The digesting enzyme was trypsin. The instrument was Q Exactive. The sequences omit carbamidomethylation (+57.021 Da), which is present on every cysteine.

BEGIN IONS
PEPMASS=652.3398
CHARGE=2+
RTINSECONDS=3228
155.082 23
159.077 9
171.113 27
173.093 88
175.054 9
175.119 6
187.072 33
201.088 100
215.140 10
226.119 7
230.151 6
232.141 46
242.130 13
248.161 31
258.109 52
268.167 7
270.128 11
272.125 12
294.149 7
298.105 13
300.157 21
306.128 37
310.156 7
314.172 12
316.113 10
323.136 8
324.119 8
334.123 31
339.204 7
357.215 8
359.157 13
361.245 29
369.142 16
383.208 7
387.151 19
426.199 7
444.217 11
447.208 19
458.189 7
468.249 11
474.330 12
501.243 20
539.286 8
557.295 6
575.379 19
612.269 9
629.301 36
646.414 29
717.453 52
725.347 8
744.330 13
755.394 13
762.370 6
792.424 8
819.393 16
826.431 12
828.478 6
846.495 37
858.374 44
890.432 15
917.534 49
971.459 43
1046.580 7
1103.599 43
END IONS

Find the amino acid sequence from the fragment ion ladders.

Precursor m/z 652.3398, charge 2+, neutral mass 1302.665 Da.

y ladder, read from the C-terminal end, beginning with water plus a proton (19.018):
y2 248.161: +229.143 = possibly K + T (order not shown)
y3 361.245: +113.084 = L/I
y4 474.330: +113.085 = L/I
y5 575.379: +101.049 = T
y6 646.414: +71.035 = A
y7 717.453: +71.039 = A
y8 846.495: +129.042 = E
y9 917.534: +71.039 = A
y10 1046.580: +129.046 = E
y11 1103.599: +57.019 = G
Going from the last y ion to the whole peptide (MH+): 200.07 = possibly A + E (order not shown)

b ladder as read from the N-terminus, with a proton (1.007) as the base:
b2 201.088: +200.081 = possibly A + E (order not shown)
b3 258.109: +57.021 = G
b4 387.151: +129.042 = E
b5 458.189: +71.038 = A

Result: <200.081>GEAEAATLL<229.143>, incomplete where a mass is shown. Read L as L or I.

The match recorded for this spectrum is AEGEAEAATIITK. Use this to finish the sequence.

200.081 Da is AE, whose residues add up to 200.080.
229.143 Da is TK, whose residues add up to 229.143.
The whole peptide comes to 1302.667 Da, against 1302.665 measured.

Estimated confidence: confident
Peak identities: 248.16: y(2); 361.25: y(3); 474.33: y(4); 575.38: y(5); 646.41: y(6); 717.45: y(7); 846.50: y(8); 917.53: y(9); 1046.58: y(10); 1103.60: y(11); 201.09: b(2); 258.11: b(3); 387.15: b(4); 458.19: b(5); 230.15: y(2)-H2O; 828.48: y(8)-H2O; 369.14: b(4)-H2O; 173.09: a(2); 359.16: a(4); 159.08: int. EG-CO; 187.07: int. EG; 215.14: int. TI; 272.13: int. AEA; 298.11: int. EGE-H2O; 316.11: int. EGE; 357.22: int. AATI